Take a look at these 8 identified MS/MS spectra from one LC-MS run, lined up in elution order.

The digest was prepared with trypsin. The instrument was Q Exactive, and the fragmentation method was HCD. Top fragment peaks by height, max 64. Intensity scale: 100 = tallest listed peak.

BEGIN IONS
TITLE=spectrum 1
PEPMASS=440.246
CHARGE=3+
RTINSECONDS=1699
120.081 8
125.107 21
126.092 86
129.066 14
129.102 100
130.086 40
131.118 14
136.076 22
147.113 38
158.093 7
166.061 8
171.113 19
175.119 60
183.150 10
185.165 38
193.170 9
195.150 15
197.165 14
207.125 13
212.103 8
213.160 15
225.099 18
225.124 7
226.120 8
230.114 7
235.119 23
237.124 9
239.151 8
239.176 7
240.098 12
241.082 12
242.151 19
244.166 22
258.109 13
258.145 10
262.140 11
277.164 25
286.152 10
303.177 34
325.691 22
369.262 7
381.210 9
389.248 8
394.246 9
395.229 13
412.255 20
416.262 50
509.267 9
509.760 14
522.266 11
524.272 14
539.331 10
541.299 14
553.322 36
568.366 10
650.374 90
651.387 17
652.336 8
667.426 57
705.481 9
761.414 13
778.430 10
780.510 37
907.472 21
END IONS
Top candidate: (ac)-KLQEQPHIQR
Chance of being right: 85%
Close rivals: another sequence or form (15%)
Cleavages seen: 8 of 9 | Order not fixed by the main ion series: L2-Q3
Fragment annotation: 158.093 is y(1)-NH3+ | 171.113 is b(1)+ | 175.119 is y(1)+ | 277.164 is y(4)++ | 286.152 is y(2)-NH3+ | 303.177 is y(2)+ | 325.691 is y(5)++ | 381.210 is y(6)-NH3++ | 394.246 is b(3)-H2O+ | 395.229 is b(3)-NH3+ | 412.255 is b(3)+ | 416.262 is y(3)+ | 509.267 is y(8)-H2O++ | 509.760 is y(8)-NH3++ | 524.272 is b(4)-NH3+ | 541.299 is b(4)+ | 553.322 is y(4)+ | 650.374 is y(5)+ | 652.336 is b(5)-NH3+ | 778.430 is y(6)+ | 907.472 is y(7)+

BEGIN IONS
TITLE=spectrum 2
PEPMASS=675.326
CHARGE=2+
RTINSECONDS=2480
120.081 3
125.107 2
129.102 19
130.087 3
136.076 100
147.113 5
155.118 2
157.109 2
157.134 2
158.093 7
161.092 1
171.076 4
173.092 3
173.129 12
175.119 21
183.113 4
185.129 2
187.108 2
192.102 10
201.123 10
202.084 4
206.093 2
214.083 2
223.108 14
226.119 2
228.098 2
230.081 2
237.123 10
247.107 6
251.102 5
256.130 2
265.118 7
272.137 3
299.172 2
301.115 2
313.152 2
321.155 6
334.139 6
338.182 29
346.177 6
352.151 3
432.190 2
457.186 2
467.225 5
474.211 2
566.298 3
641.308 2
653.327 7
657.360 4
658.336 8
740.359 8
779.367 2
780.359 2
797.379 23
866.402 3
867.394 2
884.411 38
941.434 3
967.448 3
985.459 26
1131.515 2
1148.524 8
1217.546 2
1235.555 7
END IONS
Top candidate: LSYTSGSSVEYR as its M+1 isotope
Chance of being right: 99%
Cleavages seen: 11 of 11 | Order not fixed by the main ion series: none
Fragment annotation: 136.076 is imm. Y | 157.109 is y(1)-H2O+ | 158.093 is y(1)-NH3+ | 173.129 is a(2)+ | 175.119 is y(1)+ | 183.113 is b(2)-H2O+ | 187.108 is int(SV) | 201.123 is b(2)+ | 223.108 is int(SY-CO) | 237.123 is int(YT-CO) | 247.107 is int(YT-H2O) | 251.102 is int(SY) | 265.118 is int(YT) | 321.155 is y(2)-NH3+ | 334.139 is int(SYT-H2O) | 338.182 is y(2)+ | 346.177 is b(3)-H2O+ | 352.151 is int(SYT) | 467.225 is y(3)+ | 566.298 is y(4)+ | 653.327 is y(5)+ | 740.359 is y(6)+ | 779.367 is y(7)-H2O+ | 780.359 is y(7)-NH3+ | 797.379 is y(7)+ | 866.402 is y(8)-H2O+ | 884.411 is y(8)+ | 967.448 is y(9)-H2O+ | 985.459 is y(9)+ | 1148.524 is y(10)+ | 1217.546 is y(11)-H2O+ | 1235.555 is y(11)+

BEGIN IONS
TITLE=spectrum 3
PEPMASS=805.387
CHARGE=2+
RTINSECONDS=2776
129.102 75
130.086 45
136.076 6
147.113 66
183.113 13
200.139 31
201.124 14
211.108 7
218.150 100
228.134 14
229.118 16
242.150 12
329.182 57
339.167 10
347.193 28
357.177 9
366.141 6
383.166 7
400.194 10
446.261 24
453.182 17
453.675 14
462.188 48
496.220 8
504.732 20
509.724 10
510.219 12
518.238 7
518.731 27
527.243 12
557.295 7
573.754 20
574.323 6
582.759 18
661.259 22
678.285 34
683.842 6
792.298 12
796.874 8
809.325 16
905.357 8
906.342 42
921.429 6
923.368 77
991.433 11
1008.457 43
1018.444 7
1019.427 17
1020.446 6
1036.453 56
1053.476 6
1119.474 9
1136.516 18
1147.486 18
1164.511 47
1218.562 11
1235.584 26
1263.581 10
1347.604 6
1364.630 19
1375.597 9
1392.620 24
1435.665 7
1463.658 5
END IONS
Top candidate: QN(deam)RYDMNIQVEAK
Chance of being right: 99%
Cleavages seen: 10 of 12 | Order not fixed by the main ion series: Q1-N2, Y4-D5
Fragment annotation: 129.102 is y(1)-H2O+ | 130.086 is y(1)-NH3+ | 136.076 is imm. Y | 147.113 is y(1)+ | 200.139 is y(2)-H2O+ | 201.124 is y(2)-NH3+ | 211.108 is int(VE-H2O) | 218.150 is y(2)+ | 228.134 is int(NI) | 229.118 is int(VE) | 242.150 is int(IQ) | 329.182 is y(3)-H2O+ | 339.167 is int(QVE-H2O) | 347.193 is y(3)+ | 357.177 is int(QVE) | 383.166 is b(3)-NH3+ | 400.194 is b(3)+ | 446.261 is y(4)+ | 453.182 is b(7)-H2O++ | 453.675 is b(7)-NH3++ | 462.188 is b(7)++ | 509.724 is b(8)-H2O++ | 510.219 is b(8)-NH3++ | 518.731 is b(8)++ | 557.295 is y(5)-NH3+ | 573.754 is b(9)-H2O++ | 574.323 is y(5)+ | 582.759 is b(9)++ | 661.259 is b(5)-NH3+ | 678.285 is b(5)+ | 683.842 is y(11)++ | 792.298 is b(6)-NH3+ | 796.874 is precursor-NH3++ | 809.325 is b(6)+ | 905.357 is b(7)-H2O+ | 906.342 is b(7)-NH3+ | 923.368 is b(7)+ | 1008.457 is a(8)+ | 1018.444 is b(8)-H2O+ | 1019.427 is b(8)-NH3+ | 1036.453 is b(8)+ | 1136.516 is a(9)+ | 1147.486 is b(9)-NH3+ | 1164.511 is b(9)+ | 1235.584 is a(10)+ | 1263.581 is b(10)+ | 1364.630 is a(11)+ | 1375.597 is b(11)-NH3+ | 1392.620 is b(11)+ | 1435.665 is a(12)+ | 1463.658 is b(12)+

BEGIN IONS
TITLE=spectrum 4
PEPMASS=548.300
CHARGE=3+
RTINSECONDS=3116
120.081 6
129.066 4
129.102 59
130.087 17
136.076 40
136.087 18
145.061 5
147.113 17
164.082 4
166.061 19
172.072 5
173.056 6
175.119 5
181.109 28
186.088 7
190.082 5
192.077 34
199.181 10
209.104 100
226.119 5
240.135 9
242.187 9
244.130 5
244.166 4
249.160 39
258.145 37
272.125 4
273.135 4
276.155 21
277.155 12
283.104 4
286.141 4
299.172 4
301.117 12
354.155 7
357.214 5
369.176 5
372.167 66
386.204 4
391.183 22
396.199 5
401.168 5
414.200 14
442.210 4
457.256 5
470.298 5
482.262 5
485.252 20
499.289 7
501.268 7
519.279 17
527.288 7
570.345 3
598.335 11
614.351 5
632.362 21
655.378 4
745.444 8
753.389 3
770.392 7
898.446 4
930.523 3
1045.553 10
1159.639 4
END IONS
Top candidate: AHYILN(deam)GQILKDEK
Chance of being right: 99%
Cleavages seen: 11 of 13 | Order not fixed by the main ion series: A1-H2, G7-Q8
Fragment annotation: 129.102 is y(1)-H2O+ | 130.087 is y(1)-NH3+ | 136.076 is imm. Y | 145.061 is int(N(deam)G-CO) | 147.113 is y(1)+ | 173.056 is int(N(deam)G) | 181.109 is a(2)+ | 186.088 is int(GQ) | 209.104 is b(2)+ | 242.187 is int(LK) | 244.130 is int(KD) | 249.160 is int(YI-CO) | 258.145 is y(2)-H2O+ | 276.155 is y(2)+ | 277.155 is int(YI) | 286.141 is int(LN(deam)G) | 299.172 is int(GQI) | 301.117 is int(N(deam)GQ) | 354.155 is b(3)-H2O+ | 357.214 is int(LKD) | 372.167 is b(3)+ | 391.183 is y(3)+ | 414.200 is int(LN(deam)GQ) | 457.256 is y(8)-NH3++ | 470.298 is int(ILKD) | 485.252 is b(4)+ | 501.268 is y(4)-H2O+ | 519.279 is y(4)+ | 570.345 is a(5)+ | 598.335 is b(5)+ | 614.351 is y(5)-H2O+ | 632.362 is y(5)+ | 745.444 is y(6)+ | 898.446 is b(8)+ | 930.523 is y(8)+ | 1045.553 is y(9)+

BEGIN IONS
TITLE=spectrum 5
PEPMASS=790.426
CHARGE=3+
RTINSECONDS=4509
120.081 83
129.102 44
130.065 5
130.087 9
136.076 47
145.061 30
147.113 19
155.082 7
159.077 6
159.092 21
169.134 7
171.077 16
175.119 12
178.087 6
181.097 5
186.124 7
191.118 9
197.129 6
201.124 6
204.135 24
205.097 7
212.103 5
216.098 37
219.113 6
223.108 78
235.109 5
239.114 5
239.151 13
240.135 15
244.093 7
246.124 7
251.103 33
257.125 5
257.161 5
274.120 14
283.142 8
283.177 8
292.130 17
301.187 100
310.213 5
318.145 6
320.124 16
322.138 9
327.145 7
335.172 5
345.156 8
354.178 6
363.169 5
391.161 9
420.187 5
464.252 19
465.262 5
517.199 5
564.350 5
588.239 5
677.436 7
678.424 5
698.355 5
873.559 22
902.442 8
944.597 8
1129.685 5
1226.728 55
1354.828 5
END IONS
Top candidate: SYASWYQQKPGQAPVLLIYR as its M+1 isotope
Chance of being right: 90%
Cleavages seen: 10 of 19 | Order not fixed by the main ion series: S1-Y2, S4-Q8, G11-Q12, P14-V15, L17-Y19
Fragment annotation: 136.076 is imm. Y | 159.092 is imm. W | 175.119 is y(1)+ | 223.108 is a(2)+ | 251.103 is b(2)+ | 257.125 is int(GQA) | 283.142 is int(PGQ) | 283.177 is int(KPG) | 310.213 is int(PVL) | 322.138 is b(3)+ | 327.145 is int(ASW-H2O) | 345.156 is int(ASW) | 354.178 is int(PGQA) | 391.161 is b(4)-H2O+ | 420.187 is int(YQQ) | 564.350 is y(4)+ | 677.436 is y(5)+ | 873.559 is y(7)+ | 944.597 is y(8)+ | 1129.685 is y(10)+ | 1226.728 is y(11)+ | 1354.828 is y(12)+

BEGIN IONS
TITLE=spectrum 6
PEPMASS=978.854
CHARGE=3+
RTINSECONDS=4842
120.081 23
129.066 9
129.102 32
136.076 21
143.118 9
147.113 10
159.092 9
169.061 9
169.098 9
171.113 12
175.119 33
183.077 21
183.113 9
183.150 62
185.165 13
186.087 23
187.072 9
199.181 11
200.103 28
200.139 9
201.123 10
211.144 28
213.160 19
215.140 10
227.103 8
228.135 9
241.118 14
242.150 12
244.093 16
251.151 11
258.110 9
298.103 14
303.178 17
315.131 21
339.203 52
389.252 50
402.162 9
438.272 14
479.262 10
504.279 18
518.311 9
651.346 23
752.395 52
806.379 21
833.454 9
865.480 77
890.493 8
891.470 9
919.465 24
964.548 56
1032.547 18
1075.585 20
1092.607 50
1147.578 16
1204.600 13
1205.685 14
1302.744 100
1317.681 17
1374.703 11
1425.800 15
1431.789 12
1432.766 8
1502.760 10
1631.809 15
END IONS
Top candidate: AQDSPAVHLIN(deam)GLGQEPIQVLTFDLTR as its M+1 isotope
Chance of being right: 90%
Cleavages seen: 21 of 26 | Order not fixed by the main ion series: A1-Q2, P5-H8, L25-T26
Fragment annotation: 120.081 is imm. F | 143.118 is int(AV-CO) | 169.098 is int(PA) | 171.113 is int(AV) | 175.119 is y(1)+ | 183.077 is b(2)-NH3+ | 183.150 is int(PI-CO) | 185.165 is int(VL-CO) | 186.087 is int(GQ) | 200.103 is b(2)+ | 200.139 is int(QV-CO) | 211.144 is int(PI) | 213.160 is int(VL) | 215.140 is int(LT) | 227.103 is int(EP) | 228.135 is int(QV) | 242.150 is int(IQ) | 244.093 is int(QD) | 251.151 is int(HL) | 258.110 is int(QE) | 298.103 is b(3)-NH3+ | 315.131 is b(3)+ | 339.203 is int(PIQ) | 389.252 is y(3)+ | 402.162 is b(4)+ | 438.272 is int(PIQV) | 479.262 is int(HLIN(deam)) | 504.279 is y(4)+ | 518.311 is int(PAVHL) | 651.346 is y(5)+ | 752.395 is y(6)+ | 806.379 is b(8)+ | 865.480 is y(7)+ | 891.470 is a(9)+ | 919.465 is b(9)+ | 964.548 is y(8)+ | 1032.547 is b(10)+ | 1075.585 is y(9)-NH3+ | 1092.607 is y(9)+ | 1147.578 is b(11)+ | 1204.600 is b(12)+ | 1205.685 is y(10)+ | 1302.744 is y(11)+ | 1317.681 is b(13)+ | 1374.703 is b(14)+ | 1431.789 is y(12)+ | 1502.760 is b(15)+ | 1631.809 is b(16)+

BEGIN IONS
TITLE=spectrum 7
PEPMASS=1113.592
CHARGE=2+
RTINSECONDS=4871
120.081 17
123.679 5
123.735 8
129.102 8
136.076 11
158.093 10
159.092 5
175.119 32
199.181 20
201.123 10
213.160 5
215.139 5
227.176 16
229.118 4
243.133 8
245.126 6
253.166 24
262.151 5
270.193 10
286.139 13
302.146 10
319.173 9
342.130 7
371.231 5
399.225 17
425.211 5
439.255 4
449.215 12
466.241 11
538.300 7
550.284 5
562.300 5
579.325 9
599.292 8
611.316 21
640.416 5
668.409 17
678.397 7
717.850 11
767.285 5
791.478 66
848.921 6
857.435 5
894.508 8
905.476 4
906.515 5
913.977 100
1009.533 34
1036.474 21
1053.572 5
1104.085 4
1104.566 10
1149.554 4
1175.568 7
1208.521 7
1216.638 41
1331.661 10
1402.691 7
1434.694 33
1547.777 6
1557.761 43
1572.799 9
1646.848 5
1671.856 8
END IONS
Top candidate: ILGDIRPEDYFDLVLFGSR as its M+1 isotope
Chance of being right: 99%
Cleavages seen: 15 of 18 | Order not fixed by the main ion series: G3-D4, P7-E8
Fragment annotation: 120.081 is imm. F | 136.076 is imm. Y | 158.093 is y(1)-NH3+ | 175.119 is y(1)+ | 199.181 is a(2)+ | 201.123 is int(DI-CO) | 213.160 is int(LV) | 227.176 is b(2)+ | 229.118 is int(DI) | 245.126 is y(2)-NH3+ | 262.151 is y(2)+ | 270.193 is int(IR) | 286.139 is int(LGD) | 302.146 is y(3)-NH3+ | 319.173 is y(3)+ | 342.130 is int(PED) | 371.231 is a(4)+ | 399.225 is b(4)+ | 449.215 is y(4)-NH3+ | 466.241 is y(4)+ | 562.300 is y(5)-NH3+ | 579.325 is y(5)+ | 640.416 is a(6)+ | 668.409 is b(6)+ | 678.397 is y(6)+ | 717.850 is b(12)++ | 767.285 is int(PEDYFD) | 791.478 is y(7)+ | 848.921 is y(14)-NH3++ | 857.435 is y(14)++ | 894.508 is b(8)+ | 906.515 is y(8)+ | 913.977 is y(15)++ | 1009.533 is b(9)+ | 1053.572 is y(9)+ | 1104.085 is precursor-H2O++ | 1104.566 is precursor-NH3++ | 1216.638 is y(10)+ | 1331.661 is y(11)+ | 1434.694 is b(12)+ | 1547.777 is b(13)+ | 1557.761 is y(13)+ | 1646.848 is b(14)+

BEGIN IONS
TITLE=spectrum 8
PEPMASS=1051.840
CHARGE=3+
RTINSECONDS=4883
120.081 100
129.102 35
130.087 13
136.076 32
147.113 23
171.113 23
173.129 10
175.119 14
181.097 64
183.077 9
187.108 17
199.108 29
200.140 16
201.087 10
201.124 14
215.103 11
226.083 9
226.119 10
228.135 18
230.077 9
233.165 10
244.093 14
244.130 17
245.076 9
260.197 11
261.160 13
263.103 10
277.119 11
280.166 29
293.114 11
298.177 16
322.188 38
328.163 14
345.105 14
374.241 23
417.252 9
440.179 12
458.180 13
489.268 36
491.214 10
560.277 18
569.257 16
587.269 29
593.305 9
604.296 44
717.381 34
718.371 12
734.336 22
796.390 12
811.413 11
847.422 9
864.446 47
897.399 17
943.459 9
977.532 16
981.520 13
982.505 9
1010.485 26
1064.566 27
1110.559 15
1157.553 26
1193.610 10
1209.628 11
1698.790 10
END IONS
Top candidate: DVDKEFYLFPTVFDENESLFLDDNIK as its M+1 isotope
Chance of being right: 99%
Cleavages seen: 17 of 25 | Order not fixed by the main ion series: D1-V2, D3-E5, P10-V12, F13-N16
Fragment annotation: 120.081 is imm. F | 129.102 is y(1)-H2O+ | 130.087 is y(1)-NH3+ | 136.076 is imm. Y | 147.113 is y(1)+ | 171.113 is int(PT-CO) | 173.129 is int(TV-CO) | 181.097 is int(PT-H2O) | 187.108 is a(2)+ | 199.108 is int(PT) | 200.140 is int(NI-CO) | 201.124 is int(TV) | 215.103 is b(2)+ | 226.083 is int(EN-H2O) | 228.135 is int(NI) | 230.077 is int(DN) | 233.165 is int(LF-CO) | 244.093 is int(EN) | 244.130 is int(DK) | 245.076 is int(DE) | 260.197 is y(2)+ | 261.160 is int(LF) | 263.103 is int(FD) | 277.119 is int(EF) | 280.166 is int(PTV-H2O) | 298.177 is int(PTV) | 345.105 is int(DDN) | 374.241 is y(3)+ | 489.268 is y(4)+ | 491.214 is int(VFDE) | 560.277 is int(PTVFD) | 569.257 is b(5)-H2O+ | 587.269 is b(5)+ | 604.296 is y(5)+ | 717.381 is y(6)+ | 734.336 is b(6)+ | 847.422 is y(7)-NH3+ | 864.446 is y(7)+ | 897.399 is b(7)+ | 977.532 is y(8)+ | 1010.485 is b(8)+ | 1064.566 is y(9)+ | 1157.553 is b(9)+ | 1193.610 is y(10)+ | 1698.790 is y(14)+